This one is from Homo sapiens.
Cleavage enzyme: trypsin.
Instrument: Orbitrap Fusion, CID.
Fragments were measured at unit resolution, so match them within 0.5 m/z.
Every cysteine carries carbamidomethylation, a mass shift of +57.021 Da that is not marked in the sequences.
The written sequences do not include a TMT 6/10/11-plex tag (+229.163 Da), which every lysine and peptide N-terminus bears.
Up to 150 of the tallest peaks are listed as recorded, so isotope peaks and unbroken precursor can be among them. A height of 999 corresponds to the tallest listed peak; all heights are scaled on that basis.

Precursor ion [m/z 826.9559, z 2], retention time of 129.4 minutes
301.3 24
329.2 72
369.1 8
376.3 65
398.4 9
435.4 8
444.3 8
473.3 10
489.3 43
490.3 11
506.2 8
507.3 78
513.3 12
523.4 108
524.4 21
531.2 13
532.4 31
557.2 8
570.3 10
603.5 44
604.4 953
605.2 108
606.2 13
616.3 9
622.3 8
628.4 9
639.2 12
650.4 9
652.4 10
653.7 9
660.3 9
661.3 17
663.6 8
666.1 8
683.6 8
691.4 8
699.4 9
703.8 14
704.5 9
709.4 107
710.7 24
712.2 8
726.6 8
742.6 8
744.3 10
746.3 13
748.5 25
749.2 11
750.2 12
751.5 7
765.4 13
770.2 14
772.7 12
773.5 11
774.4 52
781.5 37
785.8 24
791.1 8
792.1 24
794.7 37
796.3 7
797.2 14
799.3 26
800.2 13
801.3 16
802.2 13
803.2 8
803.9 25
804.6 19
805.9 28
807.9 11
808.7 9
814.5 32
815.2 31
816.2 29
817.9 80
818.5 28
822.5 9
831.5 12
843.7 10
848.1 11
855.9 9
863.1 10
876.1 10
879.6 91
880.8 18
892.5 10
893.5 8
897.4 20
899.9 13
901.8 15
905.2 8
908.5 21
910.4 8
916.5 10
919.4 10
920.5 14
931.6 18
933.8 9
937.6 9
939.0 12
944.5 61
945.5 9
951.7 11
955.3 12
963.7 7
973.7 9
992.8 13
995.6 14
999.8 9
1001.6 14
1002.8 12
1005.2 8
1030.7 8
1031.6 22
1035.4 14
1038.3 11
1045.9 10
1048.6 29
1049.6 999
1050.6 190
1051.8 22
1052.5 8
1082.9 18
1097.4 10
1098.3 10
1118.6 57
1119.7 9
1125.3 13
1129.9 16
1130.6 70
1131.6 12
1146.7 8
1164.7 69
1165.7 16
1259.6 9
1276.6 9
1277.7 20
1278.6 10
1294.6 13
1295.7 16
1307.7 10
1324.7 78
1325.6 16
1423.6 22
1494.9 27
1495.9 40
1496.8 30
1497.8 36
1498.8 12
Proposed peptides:
  VCN(+0.98)GIGIGEFK (0.98)
Modifications: deamidation on N3; Explained intensity: 63%; Protein's organism: Homo sapiens; Order taken from the database: G4-I5, G6-I7, G8-E9
Annotation:
- y1, 376.3
- y2, 523.4
- y4, 709.4
- y6, 879.6
- y8, 1049.6
- y9, 1164.7
- y10, 1324.7
- b1, 329.2
- b2, 489.3
- b3, 604.4
- b5, 774.4
- b7, 944.5
- b9, 1130.6
- b10, 1277.7
- y8-H2O, 1031.6
- b6-NH3, 814.5
- a1, 301.3
- b2 iso1, 490.3
- y2 iso1, 524.4
- b3 iso1, 605.2
- y6 iso1, 880.8
- b7 iso1, 945.5
- y8 iso1, 1050.6
- b9 iso1, 1131.6
- y9 iso1, 1165.7
- b10 iso1, 1278.6
- y10 iso1, 1325.6